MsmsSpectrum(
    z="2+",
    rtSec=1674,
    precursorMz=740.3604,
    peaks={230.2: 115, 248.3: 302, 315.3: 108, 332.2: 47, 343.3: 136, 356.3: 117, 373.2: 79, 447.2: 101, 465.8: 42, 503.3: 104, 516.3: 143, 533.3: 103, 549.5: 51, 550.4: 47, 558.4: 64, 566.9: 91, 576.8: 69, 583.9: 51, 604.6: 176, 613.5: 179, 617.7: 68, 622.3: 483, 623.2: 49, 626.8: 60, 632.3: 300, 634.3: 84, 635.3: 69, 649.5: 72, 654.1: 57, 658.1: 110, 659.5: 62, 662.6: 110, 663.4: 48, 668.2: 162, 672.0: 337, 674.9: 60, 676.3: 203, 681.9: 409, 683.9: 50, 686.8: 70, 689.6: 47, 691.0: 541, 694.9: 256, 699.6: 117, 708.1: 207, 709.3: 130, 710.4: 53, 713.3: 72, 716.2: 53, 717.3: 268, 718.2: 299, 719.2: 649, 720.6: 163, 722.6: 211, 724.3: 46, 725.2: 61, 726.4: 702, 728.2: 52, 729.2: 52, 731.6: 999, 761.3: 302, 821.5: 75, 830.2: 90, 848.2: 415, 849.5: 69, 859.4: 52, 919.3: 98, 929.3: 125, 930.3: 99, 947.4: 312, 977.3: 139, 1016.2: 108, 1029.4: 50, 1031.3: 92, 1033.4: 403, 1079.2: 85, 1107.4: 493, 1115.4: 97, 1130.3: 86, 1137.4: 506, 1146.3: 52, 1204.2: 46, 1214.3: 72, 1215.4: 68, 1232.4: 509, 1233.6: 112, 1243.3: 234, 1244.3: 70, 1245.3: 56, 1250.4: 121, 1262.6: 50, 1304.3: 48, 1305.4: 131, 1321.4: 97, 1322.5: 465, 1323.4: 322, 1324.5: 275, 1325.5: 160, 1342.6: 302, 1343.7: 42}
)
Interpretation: (tmt)-LC(cam)EESVC(cam)PTR - 0.99
Modified residues: a TMT 6/10/11-plex tag on the N-terminus, carbamidomethylation on C2 and carbamidomethylation on C7
Precursor error: +0.1 ppm
Cleavages seen: 7 of 9
Species: Homo sapiens
Ions assigned: 373.2 (y3), 533.3 (y4), 719.2 (y6), 848.2 (y7), 977.3 (y8), 1137.4 (y9), 343.3 (b1), 503.3 (b2), 761.3 (b4), 947.4 (b6), 1107.4 (b7), 1305.4 (b9), 929.3 (b6-H2O), 315.3 (a1), 632.3 (y5 or b3), 830.2 (b5-H2O or y7-H2O), 731.6 (prec-H2O^2+)

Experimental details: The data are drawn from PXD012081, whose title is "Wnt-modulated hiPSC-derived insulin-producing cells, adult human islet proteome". The sample was prepared from Homo sapiens. Experimental condition: run type: fraction series; material: hiPSC-derived pancreatic endocrine cells and adult pancreatic islets (mixed in TMT pool); extract: basic pH reversed-phase peptide fraction. The protease here was trypsin. How were the spectra acquired? On Orbitrap Fusion, using CID. Fragment masses are of low resolution, good to about 0.5 m/z.